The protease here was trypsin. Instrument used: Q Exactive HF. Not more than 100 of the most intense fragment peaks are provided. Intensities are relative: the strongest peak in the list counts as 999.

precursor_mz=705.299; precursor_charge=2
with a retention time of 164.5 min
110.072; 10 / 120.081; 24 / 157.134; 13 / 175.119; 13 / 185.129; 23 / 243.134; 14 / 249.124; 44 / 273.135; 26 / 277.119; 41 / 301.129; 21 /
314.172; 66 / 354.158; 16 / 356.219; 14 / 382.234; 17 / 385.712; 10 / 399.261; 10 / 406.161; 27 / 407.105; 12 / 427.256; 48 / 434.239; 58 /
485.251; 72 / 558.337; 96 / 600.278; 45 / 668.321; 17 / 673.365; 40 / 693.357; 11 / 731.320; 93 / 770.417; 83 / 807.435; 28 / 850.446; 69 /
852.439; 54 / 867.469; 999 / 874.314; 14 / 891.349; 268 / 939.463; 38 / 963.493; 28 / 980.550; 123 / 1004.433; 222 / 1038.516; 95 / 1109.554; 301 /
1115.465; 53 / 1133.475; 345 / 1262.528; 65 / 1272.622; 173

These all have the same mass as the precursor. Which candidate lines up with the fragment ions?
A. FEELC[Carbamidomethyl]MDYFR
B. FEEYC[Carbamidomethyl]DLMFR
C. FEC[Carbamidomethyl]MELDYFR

It is A, FEELC[Carbamidomethyl]MDYFR. For the b and y ions, the match counts are 10 for A, 6 for B and 6 for C.

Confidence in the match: very high, 99%
Ion assignments: 1133.475 y8+ | 891.349 y6+ | 1004.433 y7+ | 731.320 y5+ | 485.251 y3+ | 1262.528 y9+ | 1115.465 y8-H2O+ | 600.278 y4+ | 249.124 a2+ | 277.119 b2+ | 406.161 b3+ | 120.081 imm(F) | 175.119 y1+ | 407.105 int C[Carbamidomethyl]MD
Apparently also in the isolation window: ALELLPPDIQAAR, 2+, precursor 703.91. Ions: 185.129 b2+ | 314.172 b3+ | 427.256 b4+ | 558.337 y5+ | 673.365 y6+ | 770.417 y7+ | 867.469 y8+ | 980.550 y9+